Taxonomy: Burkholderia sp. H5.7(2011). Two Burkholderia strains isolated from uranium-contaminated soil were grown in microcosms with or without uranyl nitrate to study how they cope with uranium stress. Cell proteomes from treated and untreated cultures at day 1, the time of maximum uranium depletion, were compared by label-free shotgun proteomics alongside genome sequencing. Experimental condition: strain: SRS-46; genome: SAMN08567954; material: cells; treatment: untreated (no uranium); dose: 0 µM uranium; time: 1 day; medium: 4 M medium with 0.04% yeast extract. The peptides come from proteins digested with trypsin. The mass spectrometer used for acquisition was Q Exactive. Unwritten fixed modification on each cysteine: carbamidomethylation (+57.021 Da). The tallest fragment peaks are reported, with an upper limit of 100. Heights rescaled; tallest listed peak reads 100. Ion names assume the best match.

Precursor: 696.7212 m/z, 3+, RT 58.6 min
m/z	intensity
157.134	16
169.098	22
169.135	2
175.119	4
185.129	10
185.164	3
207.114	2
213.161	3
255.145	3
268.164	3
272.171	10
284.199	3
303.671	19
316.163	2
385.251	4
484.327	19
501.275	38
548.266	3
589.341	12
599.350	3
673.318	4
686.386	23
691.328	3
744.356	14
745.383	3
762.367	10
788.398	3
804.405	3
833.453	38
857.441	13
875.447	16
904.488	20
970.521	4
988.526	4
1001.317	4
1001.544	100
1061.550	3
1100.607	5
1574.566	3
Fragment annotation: 175.119 y_1, 272.171 y_2, 385.251 y_3, 484.327 y_4, 599.350 y_5, 686.386 y_6, 833.453 y_7, 904.488 y_8, 1001.544 y_9, 501.275 y_9^2, 1100.607 y_10, 185.129 b_2, 548.266 b_5, 762.367 b_7, 875.447 b_8, 988.526 b_9, 255.145 y_2-17, 268.164 b_3-18, 744.356 b_7-18, 857.441 b_8-18, 970.521 b_9-18, 157.134 a_2, 169.098 internal PA, 185.164 internal VL-28, 213.161 internal VL, 316.163 internal PAF
Leading candidate: ALTFDDVLLVPAFSDVLPR
Est. probability: 0.99
Mods: none | Calculated monoisotopic mass: 2087.1303 Da | Precursor error: +5.5 ppm | Cleavages seen: 14 of 18 | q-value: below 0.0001 | Stretches of unproven order: A1-L2, T3-D5, D6-V7